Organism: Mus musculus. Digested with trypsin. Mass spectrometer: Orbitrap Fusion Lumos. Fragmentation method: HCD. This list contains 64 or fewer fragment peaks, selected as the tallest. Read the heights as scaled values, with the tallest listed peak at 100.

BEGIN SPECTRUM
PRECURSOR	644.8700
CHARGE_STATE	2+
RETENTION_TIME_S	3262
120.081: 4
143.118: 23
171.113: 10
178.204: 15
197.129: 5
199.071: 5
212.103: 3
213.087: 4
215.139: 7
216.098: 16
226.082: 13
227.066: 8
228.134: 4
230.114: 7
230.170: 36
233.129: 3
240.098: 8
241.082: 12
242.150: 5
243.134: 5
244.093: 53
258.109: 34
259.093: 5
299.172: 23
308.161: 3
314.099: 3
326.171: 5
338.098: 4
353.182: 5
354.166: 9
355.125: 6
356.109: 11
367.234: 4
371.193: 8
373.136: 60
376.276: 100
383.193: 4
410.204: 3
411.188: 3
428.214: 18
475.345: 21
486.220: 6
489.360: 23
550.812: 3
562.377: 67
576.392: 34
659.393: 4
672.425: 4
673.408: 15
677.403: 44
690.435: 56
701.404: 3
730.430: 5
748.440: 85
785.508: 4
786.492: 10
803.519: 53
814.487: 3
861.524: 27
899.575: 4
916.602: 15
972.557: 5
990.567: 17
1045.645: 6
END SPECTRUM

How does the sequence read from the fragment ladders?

Neutral precursor mass: 1287.725 Da, from m/z 644.8700 at charge 2+.

y series from the C-terminal end, starting value H2O + H+ (19.018):
y1 376.276: +357.258 = K(+229.16)
y2 475.345: +99.069 = V
y3 562.377: +87.032 = S
y4 677.403: +115.026 = D
y5 748.440: +71.037 = A
y6 861.524: +113.084 = L/I
y7 990.567: +129.043 = E
MH+ exceeds the last y ion by 298.17, corresponding to a gap, not read here

b series, reading in from the N-terminus, initial value a proton (1.007):
b2 171.113: +170.106 = a gap, perhaps A + V, or G + L/I
b3 299.172: +128.059 = Q
b4 428.214: +129.042 = E

Partial sequence: (170.106 Da)QELADSVK(tmt). L is written for L/I.

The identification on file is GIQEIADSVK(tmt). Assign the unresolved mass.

GI weighs 170.106, for the gap of 170.106.
Total: 1287.724 Da calculated, 1287.725 Da from the precursor.

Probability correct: 99%
Fragment annotation:
a2	143.118
b2	171.113
internal-EI-CO	215.139
internal-QE-CO	230.114
intact tag	230.170
internal-QE-H2O	240.098
internal-IQ	242.150
internal-EI	243.134
internal-QE	258.109
b3	299.172
internal-IQE-H2O	353.182
internal-IQE	371.193
y1	376.276
b4-H2O	410.204
b4-NH3	411.188
b4	428.214
y2	475.345
y8-H2O²⁺	550.812
y3	562.377
y4-H2O	659.393
y4	677.403
y5-H2O	730.430
y5	748.440
y6	861.524
y7-H2O	972.557
y7	990.567